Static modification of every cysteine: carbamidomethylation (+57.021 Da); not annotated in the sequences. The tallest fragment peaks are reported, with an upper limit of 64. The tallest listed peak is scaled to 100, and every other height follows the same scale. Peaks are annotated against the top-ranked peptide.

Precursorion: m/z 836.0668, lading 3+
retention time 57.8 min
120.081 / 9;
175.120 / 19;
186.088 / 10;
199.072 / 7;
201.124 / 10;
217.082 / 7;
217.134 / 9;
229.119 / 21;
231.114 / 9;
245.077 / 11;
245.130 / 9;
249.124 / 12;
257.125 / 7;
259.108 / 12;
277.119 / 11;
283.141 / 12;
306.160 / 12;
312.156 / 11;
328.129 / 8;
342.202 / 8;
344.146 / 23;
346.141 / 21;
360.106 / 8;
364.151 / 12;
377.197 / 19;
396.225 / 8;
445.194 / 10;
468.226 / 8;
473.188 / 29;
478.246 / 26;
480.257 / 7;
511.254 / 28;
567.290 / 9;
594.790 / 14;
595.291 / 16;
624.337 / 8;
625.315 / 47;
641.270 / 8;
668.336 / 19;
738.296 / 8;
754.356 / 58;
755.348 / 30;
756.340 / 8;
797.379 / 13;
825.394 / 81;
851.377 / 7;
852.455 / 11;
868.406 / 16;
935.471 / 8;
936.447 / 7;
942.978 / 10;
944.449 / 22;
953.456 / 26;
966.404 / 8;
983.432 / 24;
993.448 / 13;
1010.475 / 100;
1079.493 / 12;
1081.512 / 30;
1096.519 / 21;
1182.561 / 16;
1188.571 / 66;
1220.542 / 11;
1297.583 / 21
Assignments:
m/z 175.120: y1
m/z 306.160: y2
m/z 377.197: y3
m/z 478.246: y4
m/z 625.315: y5
m/z 754.356: y6
m/z 825.394: y7
m/z 953.456: y8
m/z 1010.475: y9
m/z 1081.512: y10
m/z 1182.561: y11
m/z 1297.583: y12
m/z 229.119: b2
m/z 344.146: b3
m/z 473.188: b4
m/z 868.406: b8
m/z 983.432: b9
m/z 1096.519: b10
m/z 231.114: y4-NH3^2+
m/z 468.226: y8-H2O^2+
m/z 993.448: y9-NH3
m/z 738.296: b7-NH3
m/z 851.377: b8-NH3
m/z 966.404: b9-NH3
m/z 1079.493: b10-NH3
m/z 201.124: a2
m/z 445.194: a4
m/z 186.088: internal AN
m/z 199.072: internal DT-H2O
m/z 217.082: internal DT
m/z 245.077: internal DE
m/z 249.124: internal FT
m/z 257.125: internal AGQ
m/z 259.108: internal EF-H2O
m/z 277.119: internal EF
m/z 283.141: internal PAN
m/z 342.202: internal LDI
m/z 360.106: internal DDE
m/z 396.225: internal PANL
m/z 511.254: internal PANLD
m/z 624.337: internal PANLDI
m/z 120.081: imm. F
Top candidate: IDDEPANLDILDTAGQAEFTAMR, 0.99
Modified residues: none
Chemical formula: C106H168N28O40S
Calculated monoisotopic mass: 2505.1693 Da
Matched intensity: 72%
Bond coverage: 18 of 22
From protein: GTP-binding protein Rit1 (RIT1, Q92963)
Position in protein: 64-86
Protein's organism: Homo sapiens
Observed mass: 2505.179 Da
Order not fixed by the main ion series: I1-D2, P5-L8

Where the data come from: Organism(s): Homo sapiens. Digestion: trypsin. Frag. method: HCD.